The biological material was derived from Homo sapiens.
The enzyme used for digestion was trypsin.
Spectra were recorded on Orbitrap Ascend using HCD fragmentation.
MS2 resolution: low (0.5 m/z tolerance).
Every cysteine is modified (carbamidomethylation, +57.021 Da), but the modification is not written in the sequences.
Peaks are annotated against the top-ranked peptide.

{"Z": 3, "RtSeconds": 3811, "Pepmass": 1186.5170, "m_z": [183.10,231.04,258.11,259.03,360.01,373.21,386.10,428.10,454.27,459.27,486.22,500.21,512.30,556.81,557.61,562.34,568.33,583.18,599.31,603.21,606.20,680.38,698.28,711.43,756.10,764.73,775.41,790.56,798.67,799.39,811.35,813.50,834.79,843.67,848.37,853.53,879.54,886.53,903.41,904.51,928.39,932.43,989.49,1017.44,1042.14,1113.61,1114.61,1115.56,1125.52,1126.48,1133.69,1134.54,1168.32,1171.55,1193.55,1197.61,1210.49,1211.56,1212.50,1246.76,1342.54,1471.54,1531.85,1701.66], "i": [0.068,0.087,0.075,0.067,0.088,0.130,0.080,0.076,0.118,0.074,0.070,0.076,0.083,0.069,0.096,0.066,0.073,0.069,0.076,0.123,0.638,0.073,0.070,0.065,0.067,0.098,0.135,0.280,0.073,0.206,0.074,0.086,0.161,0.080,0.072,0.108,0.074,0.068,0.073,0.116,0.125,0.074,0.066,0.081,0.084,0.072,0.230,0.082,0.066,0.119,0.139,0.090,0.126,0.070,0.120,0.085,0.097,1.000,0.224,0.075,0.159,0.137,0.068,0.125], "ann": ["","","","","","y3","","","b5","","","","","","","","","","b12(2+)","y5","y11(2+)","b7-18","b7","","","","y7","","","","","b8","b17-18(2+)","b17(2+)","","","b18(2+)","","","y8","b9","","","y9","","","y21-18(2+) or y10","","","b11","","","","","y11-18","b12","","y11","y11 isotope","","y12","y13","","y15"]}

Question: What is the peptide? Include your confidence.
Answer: LGLGIDEDDPTADDTSAAVTEEMPPLEGDDDTSR[Label:13C(6)15N(4)]
Match probability: 0.99
Competing matches: none found

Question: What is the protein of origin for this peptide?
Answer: Heat shock protein HSP 90-alpha (HSP90AA1, P07900), residues 694 to 727.

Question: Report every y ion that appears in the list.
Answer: y3, y5, y7, y8, y9, y11, y12, y13 and y15.